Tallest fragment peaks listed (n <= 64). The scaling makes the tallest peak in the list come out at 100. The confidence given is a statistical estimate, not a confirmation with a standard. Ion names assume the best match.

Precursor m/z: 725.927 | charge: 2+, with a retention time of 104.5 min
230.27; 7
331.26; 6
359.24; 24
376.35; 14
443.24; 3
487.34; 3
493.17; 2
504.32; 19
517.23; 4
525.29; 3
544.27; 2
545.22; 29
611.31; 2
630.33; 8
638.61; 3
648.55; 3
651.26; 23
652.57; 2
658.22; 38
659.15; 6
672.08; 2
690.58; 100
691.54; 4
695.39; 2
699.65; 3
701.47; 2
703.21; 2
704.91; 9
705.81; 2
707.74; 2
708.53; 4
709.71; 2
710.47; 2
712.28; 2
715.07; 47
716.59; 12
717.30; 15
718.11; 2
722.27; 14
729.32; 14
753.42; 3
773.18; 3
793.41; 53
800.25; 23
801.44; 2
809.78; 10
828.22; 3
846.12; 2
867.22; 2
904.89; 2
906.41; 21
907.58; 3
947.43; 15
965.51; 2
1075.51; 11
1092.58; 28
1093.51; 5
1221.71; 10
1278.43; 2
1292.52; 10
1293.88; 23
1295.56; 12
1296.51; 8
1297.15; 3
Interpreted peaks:
- 331.26: a1
- 359.24: b1 or y1-NH3
- 376.35: y1
- 487.34: y2-NH3
- 504.32: y2
- 517.23: a2
- 545.22: b2
- 630.33: a3
- 651.26: y3
- 658.22: b3
- 659.15: b3 isotope
- 722.27: y4
- 729.32: b4
- 793.41: y5
- 800.25: b5
- 801.44: b5 isotope
- 906.41: y6
- 907.58: y6 isotope
- 947.43: b6
- 1075.51: b7
- 1092.58: y7
- 1093.51: y7 isotope
Putative IDs:
1. [TMT6plex]-EWIAAFQK[TMT6plex]: 99%
Modified residues: a TMT 6/10/11-plex tag on the N-terminus and a TMT 6/10/11-plex tag on K8 | Elemental formula: C64[13C]8H109N13[15N]2O16 | Share of listed intensity explained: 52% | Residues whose order the peaks leave open: none

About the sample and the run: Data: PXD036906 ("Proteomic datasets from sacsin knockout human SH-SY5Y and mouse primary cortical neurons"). Sample: Mus musculus. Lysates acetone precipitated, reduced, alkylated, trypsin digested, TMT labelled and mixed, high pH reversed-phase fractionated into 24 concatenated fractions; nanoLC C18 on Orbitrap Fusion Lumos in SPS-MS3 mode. Proteins were cut into peptides with trypsin. The spectra were recorded with CID fragmentation. Fragment masses are of low resolution, good to about 0.5 m/z.